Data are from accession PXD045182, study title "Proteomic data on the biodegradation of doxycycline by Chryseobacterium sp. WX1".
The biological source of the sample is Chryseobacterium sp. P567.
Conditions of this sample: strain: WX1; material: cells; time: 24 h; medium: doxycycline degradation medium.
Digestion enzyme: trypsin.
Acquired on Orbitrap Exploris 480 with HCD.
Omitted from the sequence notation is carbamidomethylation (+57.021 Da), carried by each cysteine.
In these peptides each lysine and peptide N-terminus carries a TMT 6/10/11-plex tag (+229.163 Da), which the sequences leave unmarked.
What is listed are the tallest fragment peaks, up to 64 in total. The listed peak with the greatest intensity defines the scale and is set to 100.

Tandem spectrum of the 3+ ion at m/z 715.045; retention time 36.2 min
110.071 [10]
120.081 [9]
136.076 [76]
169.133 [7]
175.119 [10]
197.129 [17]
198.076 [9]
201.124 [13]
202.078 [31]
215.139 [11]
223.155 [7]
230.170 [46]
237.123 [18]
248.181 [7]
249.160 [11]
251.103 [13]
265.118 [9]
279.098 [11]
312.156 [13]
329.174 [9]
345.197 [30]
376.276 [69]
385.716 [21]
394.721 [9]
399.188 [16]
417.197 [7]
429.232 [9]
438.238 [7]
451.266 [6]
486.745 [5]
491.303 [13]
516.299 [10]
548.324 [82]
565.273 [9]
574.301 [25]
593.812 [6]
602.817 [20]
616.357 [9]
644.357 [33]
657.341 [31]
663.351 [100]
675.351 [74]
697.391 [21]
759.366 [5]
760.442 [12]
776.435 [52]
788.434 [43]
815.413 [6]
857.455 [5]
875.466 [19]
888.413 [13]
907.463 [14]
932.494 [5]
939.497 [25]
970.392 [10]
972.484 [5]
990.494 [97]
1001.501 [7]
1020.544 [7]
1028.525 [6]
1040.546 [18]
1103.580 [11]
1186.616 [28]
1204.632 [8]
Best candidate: N(deam)TGATISDITYLDGDK
Reliability: 50%
Close rivals: N(deam)TGATLSDITYLDGDK, 50%
Leucine and isoleucine cannot be told apart here.
Neutral mass: 2142.113 Da
What each peak is, taking the likeliest candidate:
| m/z | ion |
|---|---|
| 136.076 | immonium Y |
| 197.129 | int. TI-18 |
| 201.124 | int. IS |
| 215.139 | int. TI |
| 230.170 | intact tag |
| 237.123 | int. TY-28 |
| 265.118 | int. TY |
| 345.197 | b1 |
| 376.276 | y1 |
| 417.197 | int. TISD |
| 429.232 | int. ISDI |
| 491.303 | y2 |
| 548.324 | y3 |
| 574.301 | b4 |
| 657.341 | b5-18 |
| 663.351 | y4 |
| 675.351 | b5 |
| 760.442 | a6 |
| 776.435 | y5 |
| 788.434 | b6 |
| 857.455 | b7-18 |
| 875.466 | b7 |
| 939.497 | y6 |
| 972.484 | b8-18 |
| 990.494 | b8 |
| 1040.546 | y7 |
| 1103.580 | b9 |
| 1186.616 | b10-18 |
| 1204.632 | b10 |